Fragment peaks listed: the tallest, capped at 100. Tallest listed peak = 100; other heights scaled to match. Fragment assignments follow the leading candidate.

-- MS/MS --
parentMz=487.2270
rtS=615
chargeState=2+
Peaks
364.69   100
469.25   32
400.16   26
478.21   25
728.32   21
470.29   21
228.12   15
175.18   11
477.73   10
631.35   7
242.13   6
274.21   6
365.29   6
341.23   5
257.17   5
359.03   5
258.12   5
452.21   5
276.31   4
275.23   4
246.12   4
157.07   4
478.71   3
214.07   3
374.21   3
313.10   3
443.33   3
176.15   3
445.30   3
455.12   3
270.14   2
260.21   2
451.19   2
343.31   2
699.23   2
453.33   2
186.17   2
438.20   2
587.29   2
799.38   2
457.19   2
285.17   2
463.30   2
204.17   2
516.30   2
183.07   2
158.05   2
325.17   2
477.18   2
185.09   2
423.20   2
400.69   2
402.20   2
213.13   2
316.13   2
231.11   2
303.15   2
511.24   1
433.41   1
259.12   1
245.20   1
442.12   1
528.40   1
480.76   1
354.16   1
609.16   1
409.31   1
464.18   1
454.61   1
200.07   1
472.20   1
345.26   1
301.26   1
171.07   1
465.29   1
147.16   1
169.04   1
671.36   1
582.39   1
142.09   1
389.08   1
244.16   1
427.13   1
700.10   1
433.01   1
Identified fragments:
y6 631.35
y7 728.32
y7^2 364.69
y8^2 400.16
b3 246.12
b4 343.31
y4-H2O 445.30
b3-H2O 228.12
y1 or b2 175.18
precursor-H2O^2 478.21
ID: SSAPPAC[Carbamidomethyl]AGR, 99%
Modified residues: carbamidomethylation on C7; Formula: C38H64N14O14S; Theoretical neutral mass: 972.4447 Da; Error: -5.4 ppm; Cleavages seen: 3 of 9; Source protein: 4-hydroxy-3-methylbut-2-en-1-yl diphosphate synthase (ferredoxin), chloroplastic (AB1Y20_000361, A0AB34K8B9); Measured neutral mass: 972.439 Da; Order taken from the database: P5-R10

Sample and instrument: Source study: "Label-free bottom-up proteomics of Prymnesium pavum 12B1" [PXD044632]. Origin (species): Prymnesium parvum. Recorded for this sample: strain: 12B1; material: lyophilized cell pellet; extract: tryptic peptides (urea/SDS lysate). Enzyme used for proteolysis: trypsin. Measured on Orbitrap Fusion (CID). Fragment m/z values are accurate only to about 0.5.